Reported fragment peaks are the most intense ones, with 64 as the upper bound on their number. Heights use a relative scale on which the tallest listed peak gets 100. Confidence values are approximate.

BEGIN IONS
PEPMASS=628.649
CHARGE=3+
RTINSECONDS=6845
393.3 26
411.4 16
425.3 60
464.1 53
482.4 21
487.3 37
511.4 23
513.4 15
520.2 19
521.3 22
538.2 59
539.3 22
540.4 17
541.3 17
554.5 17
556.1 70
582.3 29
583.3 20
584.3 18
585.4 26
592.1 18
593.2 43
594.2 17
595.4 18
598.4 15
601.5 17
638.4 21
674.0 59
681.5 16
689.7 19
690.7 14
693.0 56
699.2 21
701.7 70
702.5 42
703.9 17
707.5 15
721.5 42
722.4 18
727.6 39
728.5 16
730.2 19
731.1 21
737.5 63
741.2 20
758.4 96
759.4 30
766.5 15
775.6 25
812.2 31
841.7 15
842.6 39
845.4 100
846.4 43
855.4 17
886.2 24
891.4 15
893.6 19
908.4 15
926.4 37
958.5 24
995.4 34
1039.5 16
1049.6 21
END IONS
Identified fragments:
425.3 y3 +YSR
538.2 y4 +I
758.4 y6 +GY
845.4 y7 +S
958.5 y8 +L
737.5 y13(2+)
842.6 y15(2+) +PL
482.4 b5
638.4 b7 +GV
926.4 b9 +C(cam)Q
464.1 b9(2+)
1039.5 b10 +L
674.0 b13(2+) +SGY
812.2 b15(2+) +IY
855.4 b16(2+) +S
393.3 b4-H2O
721.5 b14-H2O(2+)
520.2 b10(2+) or y4-H2O
521.3 b6-H2O or y4-NH3
701.7 y12(2+) or y5
759.4 y6 13C
846.4 y7 13C
Best hit: EAPLAGVC(cam)QLSGYIYSR - firm
Mods: carbamidomethylation on C8
Molecular formula: C83H130N22O26S
Calculated monoisotopic mass: 1882.9247 Da
Intensity explained: 49%
Cleavages seen: 11 of 16
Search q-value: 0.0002

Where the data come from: The material is from Drosophila melanogaster. Experimental condition: material: whole larvae; genotype: act-Gal4, Gal80ts > UAS-Ihog-RFP; treatment: RFP-Trap pull-down of Ihog-RFP; time: 18 h transgene expression; extract: RFP-Trap immunoprecipitate. The sample was digested using trypsin. Acquired on LTQ Orbitrap Velos with CID. MS2 resolution: low (0.5 m/z tolerance).